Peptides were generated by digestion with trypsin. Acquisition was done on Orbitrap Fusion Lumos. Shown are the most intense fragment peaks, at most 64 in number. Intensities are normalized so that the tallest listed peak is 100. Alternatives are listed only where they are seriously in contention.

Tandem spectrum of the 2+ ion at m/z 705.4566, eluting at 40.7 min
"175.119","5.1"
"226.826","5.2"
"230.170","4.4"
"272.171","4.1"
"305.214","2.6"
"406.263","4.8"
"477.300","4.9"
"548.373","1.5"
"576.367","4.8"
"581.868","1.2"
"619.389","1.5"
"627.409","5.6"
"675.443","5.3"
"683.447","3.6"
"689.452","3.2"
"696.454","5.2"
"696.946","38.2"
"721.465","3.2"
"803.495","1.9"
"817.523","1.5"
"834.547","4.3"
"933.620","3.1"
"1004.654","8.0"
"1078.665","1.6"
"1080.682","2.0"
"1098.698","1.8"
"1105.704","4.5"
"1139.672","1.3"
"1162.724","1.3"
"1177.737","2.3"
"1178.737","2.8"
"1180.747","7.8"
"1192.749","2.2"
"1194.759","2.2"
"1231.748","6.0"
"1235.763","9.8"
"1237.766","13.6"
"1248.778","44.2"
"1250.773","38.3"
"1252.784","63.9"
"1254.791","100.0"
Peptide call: (+304.21)-TAVINK(+304.21)R, almost certain, 99%
Molecular formula: C50[13C]14H114N14[15N]4O16
Theoretical neutral mass: 1408.9011 Da
Cleavages seen: 6 of 6
Residues whose order the peaks leave open: none
Fragment matches:
"175.119","5.1" <y1>
"226.826","5.2" <unassigned>
"230.170","4.4" <unassigned>
"272.171","4.1" <unassigned>
"305.214","2.6" <tag ion>
"406.263","4.8" <b1>
"477.300","4.9" <b2>
"548.373","1.5" <a3>
"576.367","4.8" <b3>
"581.868","1.2" <unassigned>
"619.389","1.5" <unassigned>
"627.409","5.6" <unassigned>
"675.443","5.3" <unassigned>
"683.447","3.6" <unassigned>
"689.452","3.2" <b4>
"696.454","5.2" <precursor-18^2>
"696.946","38.2" <precursor-17^2>
"721.465","3.2" <y3>
"803.495","1.9" <b5>
"817.523","1.5" <y4-17>
"834.547","4.3" <y4>
"933.620","3.1" <y5>
"1004.654","8.0" <y6>
"1078.665","1.6" <unassigned>
"1080.682","2.0" <unassigned>
"1098.698","1.8" <unassigned>
"1105.704","4.5" <unassigned>
"1139.672","1.3" <unassigned>
"1162.724","1.3" <unassigned>
"1177.737","2.3" <unassigned>
"1178.737","2.8" <unassigned>
"1180.747","7.8" <unassigned>
"1192.749","2.2" <unassigned>
"1194.759","2.2" <unassigned>
"1231.748","6.0" <unassigned>
"1235.763","9.8" <unassigned>
"1237.766","13.6" <unassigned>
"1248.778","44.2" <unassigned>
"1250.773","38.3" <unassigned>
"1252.784","63.9" <unassigned>
"1254.791","100.0" <unassigned>